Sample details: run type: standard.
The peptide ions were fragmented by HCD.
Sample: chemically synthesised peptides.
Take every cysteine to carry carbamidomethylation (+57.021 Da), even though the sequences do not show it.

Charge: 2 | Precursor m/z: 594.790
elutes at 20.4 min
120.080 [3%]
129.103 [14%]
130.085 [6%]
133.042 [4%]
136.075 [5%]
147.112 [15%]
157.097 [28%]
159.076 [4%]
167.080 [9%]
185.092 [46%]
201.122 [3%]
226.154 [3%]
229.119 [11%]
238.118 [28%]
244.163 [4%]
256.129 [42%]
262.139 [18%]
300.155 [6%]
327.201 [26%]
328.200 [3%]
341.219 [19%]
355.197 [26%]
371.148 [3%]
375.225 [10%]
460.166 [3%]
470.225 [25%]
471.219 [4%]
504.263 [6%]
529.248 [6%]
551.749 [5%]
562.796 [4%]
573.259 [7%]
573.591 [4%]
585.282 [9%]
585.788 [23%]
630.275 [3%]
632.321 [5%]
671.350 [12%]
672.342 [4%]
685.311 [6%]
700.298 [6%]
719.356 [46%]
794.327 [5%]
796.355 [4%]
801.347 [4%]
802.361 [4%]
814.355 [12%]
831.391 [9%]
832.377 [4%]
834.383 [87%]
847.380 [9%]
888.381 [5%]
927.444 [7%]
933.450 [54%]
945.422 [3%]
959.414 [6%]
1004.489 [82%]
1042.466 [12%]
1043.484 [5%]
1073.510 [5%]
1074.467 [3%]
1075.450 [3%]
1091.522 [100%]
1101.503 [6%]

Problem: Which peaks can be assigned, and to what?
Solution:
  147.112 y1
  262.139 y2
  375.225 y3
  504.263 y4
  632.321 y5
  719.356 y6
  834.383 y7
  933.450 y8
  1004.489 y9
  1091.522 y10
  185.092 b2
  256.129 b3
  355.197 b4
  470.225 b5
  685.311 b7
  814.355 b8
  927.444 b9
  1042.466 b10
  129.103 y1-H2O
  130.085 y1-NH3
  1073.510 y10-H2O
  167.080 b2-H2O
  238.118 b3-H2O
  157.097 a2
  327.201 a4
  585.788 precursor-H2O(2+)
  159.076 int(SA)
  201.122 int(ID-CO)
  229.119 int(ID)
  460.166 int(DSQE)

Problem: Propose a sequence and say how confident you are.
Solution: PSAVDSQEIDK
ID confidence: 99%
Alternatives: none

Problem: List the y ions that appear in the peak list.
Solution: y1, y2, y3, y4, y5, y6, y7, y8, y9 and y10.

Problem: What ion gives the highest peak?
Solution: Peak m/z 1091.522 -> y10: the last 10 residues (SAVDSQEIDK), charge 1+.

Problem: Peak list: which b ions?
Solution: b2, b3, b4, b5, b7, b8, b9 and b10.

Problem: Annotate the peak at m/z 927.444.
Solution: The peak at m/z 927.444 is assigned to b9, which represents the first 9 residues (PSAVDSQEI), charge 1+.